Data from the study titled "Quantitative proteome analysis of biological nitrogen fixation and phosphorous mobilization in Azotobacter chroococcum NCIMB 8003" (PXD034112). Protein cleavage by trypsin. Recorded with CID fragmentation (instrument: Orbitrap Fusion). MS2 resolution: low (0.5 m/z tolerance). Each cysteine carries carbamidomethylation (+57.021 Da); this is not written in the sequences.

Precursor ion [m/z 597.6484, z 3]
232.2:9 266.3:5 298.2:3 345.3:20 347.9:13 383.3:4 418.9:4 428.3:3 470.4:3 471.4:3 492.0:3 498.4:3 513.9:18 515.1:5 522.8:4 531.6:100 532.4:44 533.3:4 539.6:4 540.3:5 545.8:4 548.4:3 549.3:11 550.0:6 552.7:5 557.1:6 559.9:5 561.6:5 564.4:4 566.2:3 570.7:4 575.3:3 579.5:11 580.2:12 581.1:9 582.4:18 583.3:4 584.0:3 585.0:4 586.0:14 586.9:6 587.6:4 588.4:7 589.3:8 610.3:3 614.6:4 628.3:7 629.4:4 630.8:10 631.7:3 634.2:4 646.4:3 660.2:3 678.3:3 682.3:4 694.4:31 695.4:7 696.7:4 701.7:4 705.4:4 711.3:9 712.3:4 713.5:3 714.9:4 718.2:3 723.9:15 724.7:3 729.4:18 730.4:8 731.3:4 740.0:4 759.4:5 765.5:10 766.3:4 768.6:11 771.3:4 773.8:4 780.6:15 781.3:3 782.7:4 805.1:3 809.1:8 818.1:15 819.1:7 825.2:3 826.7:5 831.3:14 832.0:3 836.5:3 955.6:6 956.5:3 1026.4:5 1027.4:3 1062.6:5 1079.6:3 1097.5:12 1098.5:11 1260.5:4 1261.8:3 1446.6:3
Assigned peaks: 531.6 y(9) 2+ or y(4), 694.4 y(5), 345.3 y(3), 513.9 b(11) 2+, 582.4 y(10) 2+, 729.4 b(8), 723.9 b(14) 2+, 780.6 b(15) 2+, 818.1 y(15) 2+, 347.9 y(5) 2+, 1097.5 b(12), 768.6 y(14) 2+, 1098.5 b(12) 13C, 549.3 b(12) 2+, 765.5 y(6), 630.8 b(13) 2+, 711.3 b(8)-H2O, 232.2 y(2), 730.4 b(8) 13C, 628.3 b(7), 695.4 y(5) 13C, 955.6 b(10), 1062.6 y(9), 766.3 y(6) 13C, 740.0 y(13) 2+, 712.3 b(8)-H2O 13C, 629.4 b(7) 13C, 428.3 b(5), 610.3 b(7)-H2O, 956.5 b(10) 13C, 836.5 y(7), 1079.6 b(12)-H2O
Proposed peptide: GVVGDSLTPEAAYWIGR
Reliability: 99%
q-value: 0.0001 | Neutral mass: 1789.923 Da